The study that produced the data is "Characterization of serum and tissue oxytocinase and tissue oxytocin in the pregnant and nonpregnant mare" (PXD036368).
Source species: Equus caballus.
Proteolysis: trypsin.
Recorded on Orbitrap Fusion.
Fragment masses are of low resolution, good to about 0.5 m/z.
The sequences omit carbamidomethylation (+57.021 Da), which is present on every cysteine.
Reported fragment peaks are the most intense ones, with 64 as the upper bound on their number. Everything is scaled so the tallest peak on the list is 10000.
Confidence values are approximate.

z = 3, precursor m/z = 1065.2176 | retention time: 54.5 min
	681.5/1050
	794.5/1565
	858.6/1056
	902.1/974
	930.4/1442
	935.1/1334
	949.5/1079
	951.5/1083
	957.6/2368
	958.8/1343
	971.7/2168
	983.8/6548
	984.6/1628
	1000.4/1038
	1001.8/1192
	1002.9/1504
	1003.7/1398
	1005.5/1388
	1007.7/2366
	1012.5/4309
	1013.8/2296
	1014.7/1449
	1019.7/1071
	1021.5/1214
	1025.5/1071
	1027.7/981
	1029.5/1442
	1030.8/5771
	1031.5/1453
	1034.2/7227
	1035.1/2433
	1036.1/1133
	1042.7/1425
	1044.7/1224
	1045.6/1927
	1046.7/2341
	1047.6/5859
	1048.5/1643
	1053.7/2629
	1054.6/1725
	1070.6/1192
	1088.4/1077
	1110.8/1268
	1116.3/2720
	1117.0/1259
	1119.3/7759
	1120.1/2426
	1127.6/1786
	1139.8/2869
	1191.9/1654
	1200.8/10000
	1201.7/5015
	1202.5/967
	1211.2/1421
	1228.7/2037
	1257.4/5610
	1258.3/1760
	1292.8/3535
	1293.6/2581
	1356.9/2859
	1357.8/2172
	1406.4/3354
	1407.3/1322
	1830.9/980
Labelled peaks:
ion	m/z
y17++	935.1
y18++	983.8
y19++	1034.2
y21++	1119.3
y22++	1200.8
y23++	1257.4
y25++	1356.9
y26++	1406.4
y29+++	1027.7
b7	681.5
b8	794.5
b9	957.6
b10	1070.6
b11	1127.6
b12	1228.7
b18	1830.9
b19++	951.5
y8-H2O	949.5
y9-NH3	1047.6
a10	1042.7
b10-NH3 or y20-H2O++	1053.7
y24++ or y11	1292.8
b9 M+1	958.8
y9-NH3 M+1	1048.5
Best match: LVGIVQALYLGTPASFEAAVEPFKPDADM[+15.9949]K (prob. 65%) / LVGIVQALYLGTP[+15.9949]ASFEAAVEPFKPDADMK (prob. 20%) / LVGIVQALYLGTPASFEAAVEPFKP[+15.9949]DADMK (prob. 5%)
The doubt is over which residue is modified.
Protein's organism: Equus caballus